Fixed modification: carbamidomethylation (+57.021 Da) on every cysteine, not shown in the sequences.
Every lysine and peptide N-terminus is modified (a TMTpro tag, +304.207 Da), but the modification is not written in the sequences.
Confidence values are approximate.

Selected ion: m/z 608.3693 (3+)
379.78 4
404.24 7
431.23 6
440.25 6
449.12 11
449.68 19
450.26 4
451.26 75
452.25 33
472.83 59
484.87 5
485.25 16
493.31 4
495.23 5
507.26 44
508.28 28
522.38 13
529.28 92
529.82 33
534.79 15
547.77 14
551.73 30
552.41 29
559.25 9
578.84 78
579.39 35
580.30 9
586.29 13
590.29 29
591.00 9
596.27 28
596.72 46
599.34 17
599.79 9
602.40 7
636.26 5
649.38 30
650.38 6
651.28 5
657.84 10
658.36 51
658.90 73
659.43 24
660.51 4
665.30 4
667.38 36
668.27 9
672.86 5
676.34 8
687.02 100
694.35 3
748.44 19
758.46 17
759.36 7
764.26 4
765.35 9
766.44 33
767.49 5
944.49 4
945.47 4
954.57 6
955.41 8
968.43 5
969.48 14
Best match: VPSAVWIVDTK
Posterior probability: 99%
Lower-ranked matches: none
Molecular formula: C73[13C]14H141N15[15N]4O22
Calculated monoisotopic mass: 1822.0850 Da
Precursor error: +0.6 ppm
Source protein: Small ribosomal subunit protein uS2 (rpsB, A0A291QG86)
Taxon: Streptomyces formicae
Neutral mass: 1822.086 Da
Residues whose order the peaks leave open: P2-V5
What each peak is: 451.26 y1 +K, 552.41 y2 +T, 667.38 y3 +D, 766.44 y4 +V, 440.25 y5^2+ +I, 404.24 b1 +V, 758.46 b5, 379.78 b5^2+, 944.49 b6 +W, 472.83 b6^2+, 529.28 b7^2+ +I, 578.84 b8^2+ +V, 687.02 b10^2+ +DT, 748.44 y4-18, 668.27 y3 13C, 759.36 b5 13C, 767.49 y4 13C

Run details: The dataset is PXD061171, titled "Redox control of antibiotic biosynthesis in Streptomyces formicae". Organism(s): Streptomyces formicae. The sample: material: whole-cell biomass; medium: SFM agar; time: 5 days growth. Digestion of the proteins employed trypsin. Note that the data were acquired on Orbitrap Eclipse with CID fragmentation. Low-resolution MS/MS; allow 0.5 m/z on fragment masses.